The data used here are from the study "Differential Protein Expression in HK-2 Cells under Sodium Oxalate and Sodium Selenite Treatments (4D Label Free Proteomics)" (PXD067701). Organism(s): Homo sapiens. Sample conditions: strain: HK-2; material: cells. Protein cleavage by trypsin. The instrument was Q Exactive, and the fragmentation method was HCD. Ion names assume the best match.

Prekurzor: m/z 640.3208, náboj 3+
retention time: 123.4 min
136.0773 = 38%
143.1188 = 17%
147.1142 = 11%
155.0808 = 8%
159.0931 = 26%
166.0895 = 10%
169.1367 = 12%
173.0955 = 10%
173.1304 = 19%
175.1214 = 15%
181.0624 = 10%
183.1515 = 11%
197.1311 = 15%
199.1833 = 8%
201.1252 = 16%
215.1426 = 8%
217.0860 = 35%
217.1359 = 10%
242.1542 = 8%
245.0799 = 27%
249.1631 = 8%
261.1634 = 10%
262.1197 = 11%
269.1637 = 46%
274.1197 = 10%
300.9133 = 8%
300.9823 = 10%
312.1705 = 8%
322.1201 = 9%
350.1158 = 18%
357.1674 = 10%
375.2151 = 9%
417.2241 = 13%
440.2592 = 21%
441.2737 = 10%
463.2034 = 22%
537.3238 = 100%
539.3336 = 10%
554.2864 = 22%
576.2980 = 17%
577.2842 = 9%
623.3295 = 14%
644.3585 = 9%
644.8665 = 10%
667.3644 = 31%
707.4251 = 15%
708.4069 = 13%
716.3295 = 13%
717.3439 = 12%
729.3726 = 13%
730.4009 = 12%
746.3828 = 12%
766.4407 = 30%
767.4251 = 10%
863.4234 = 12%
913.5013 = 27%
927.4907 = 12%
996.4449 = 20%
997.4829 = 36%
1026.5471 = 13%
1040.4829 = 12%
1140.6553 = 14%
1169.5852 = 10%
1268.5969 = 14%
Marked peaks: 175.12 y1 +R | 417.22 y3 +QN | 554.29 y4 +H | 667.36 y5 +I | 766.44 y6 +V | 913.50 y7 +F | 1140.66 y9 +NL | 644.36 y10^2 +F | 245.08 b2 +DE | 375.22 y6-NH3^2 | 217.09 a2 | 159.09 imm. W
Suggested sequence: DENSWFNLFVIHQNR
Conf.: 0.99
PTMs: none
Calculated monoisotopic mass: 1917.9122 Da
Bond coverage: 9 of 14
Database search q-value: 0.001
Protein's organism: Homo sapiens